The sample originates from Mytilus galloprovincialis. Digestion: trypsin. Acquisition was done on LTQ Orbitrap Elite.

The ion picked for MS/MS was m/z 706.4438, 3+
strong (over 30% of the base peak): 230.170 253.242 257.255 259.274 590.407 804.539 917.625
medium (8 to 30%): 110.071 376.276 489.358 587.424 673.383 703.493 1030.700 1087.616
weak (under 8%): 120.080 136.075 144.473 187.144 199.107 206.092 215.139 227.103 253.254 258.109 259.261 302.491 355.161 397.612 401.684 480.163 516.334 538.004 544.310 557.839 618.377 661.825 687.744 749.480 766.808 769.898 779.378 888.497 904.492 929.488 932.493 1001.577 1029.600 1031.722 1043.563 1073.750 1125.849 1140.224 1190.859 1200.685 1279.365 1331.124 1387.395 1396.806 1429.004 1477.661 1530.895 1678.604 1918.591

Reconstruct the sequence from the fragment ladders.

Precursor record: m/z 706.4438 | charge 3+ | neutral mass 2116.310 Da.

y ions in order from the C-terminus, measured from water plus a proton (19.018):
y1 376.276: +357.258 = K(+229.16)
y2 489.358: +113.082 = L/I
y3 590.407: +101.049 = T
y4 703.493: +113.086 = L/I
y5 804.539: +101.046 = T
y6 917.625: +113.086 = L/I
y7 1030.700: +113.075 = L/I
y ion 1530.895: +500.195 = an unresolved gap
Between the last y ion and the whole peptide (MH+): 586.42 = K(+229.16) with the terminal +229.16

With a proton (1.007) as the starting point, the b ladder from the N-terminus reads:
b1 587.424: +586.417 = K(+229.16) with the terminal +229.16
b ion 1087.616: +500.192 = an unresolved gap
b ion 1200.685: +113.069 = L/I

Reading, N- to C-terminus: (tmt)-K(tmt){500.192}LLTLTLK(tmt) (unresolved stretches are given as masses). L = Leu or Ile.

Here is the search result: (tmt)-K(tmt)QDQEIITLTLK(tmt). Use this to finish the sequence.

QDQE accounts for the 500.192 gap (calc. 500.187).
Total: 2116.308 Da calculated, 2116.310 Da from the precursor.

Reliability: very strong
Fragment annotation: 230.170 = cleaved tag | 376.276 = y1 | 489.358 = y2 | 544.310 = b5 2+ | 587.424 = b1 | 590.407 = y3 | 703.493 = y4 | 804.539 = y5 | 917.625 = y6 | 1030.700 = y7 | 1087.616 = b5 | 1200.685 = b6 | 1396.806 = b8-H2O | 1530.895 = y11